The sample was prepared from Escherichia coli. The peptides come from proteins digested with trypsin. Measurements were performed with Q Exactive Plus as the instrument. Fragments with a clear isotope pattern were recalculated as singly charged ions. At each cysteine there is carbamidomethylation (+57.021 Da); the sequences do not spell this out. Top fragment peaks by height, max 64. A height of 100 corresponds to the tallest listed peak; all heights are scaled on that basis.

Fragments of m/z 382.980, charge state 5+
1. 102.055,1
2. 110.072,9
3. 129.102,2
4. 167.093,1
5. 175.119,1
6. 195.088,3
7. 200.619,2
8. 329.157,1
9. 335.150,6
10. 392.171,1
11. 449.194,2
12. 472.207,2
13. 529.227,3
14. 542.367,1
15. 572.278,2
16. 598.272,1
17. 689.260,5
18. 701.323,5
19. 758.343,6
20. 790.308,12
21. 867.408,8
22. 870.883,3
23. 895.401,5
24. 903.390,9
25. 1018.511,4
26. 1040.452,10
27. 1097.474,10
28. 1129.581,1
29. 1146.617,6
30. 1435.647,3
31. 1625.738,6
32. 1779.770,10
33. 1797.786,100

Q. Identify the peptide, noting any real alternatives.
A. IGDRVSGEGHITCGHCR - very high

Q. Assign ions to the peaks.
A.
- 1797.79: y(16)
- 790.31: y(6)
- 1097.47: y(9)
- 1779.77: y(16)-18
- 1040.45: y(8)
- 110.07: imm(H)
- 903.39: y(7)
- 1625.74: y(14)
- 335.15: y(2)
- 689.26: y(5)
- 870.88: y(15)^2
- 529.23: y(4)
- 195.09: internal GH
- 472.21: y(3)
- 175.12: y(1)
- 167.09: internal GH-28
- 102.06: imm(E)
- 329.16: internal GDR

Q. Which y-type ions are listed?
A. y1, y2, y3, y4, y5, y6, y7, y8, y9, y14, y15 and y16.

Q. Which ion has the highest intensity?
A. m/z 1797.786 = y(16); the last 16 residues (GDRVSGEGHITCGHCR), charge 1+.

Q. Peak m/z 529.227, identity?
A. The identity of the m/z 529.227 peak is y(4): the last 4 residues (GHCR), charge 1+.

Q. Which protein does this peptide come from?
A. L-threonine 3-dehydrogenase (tdh, Q8XEJ1), residues 81 to 97.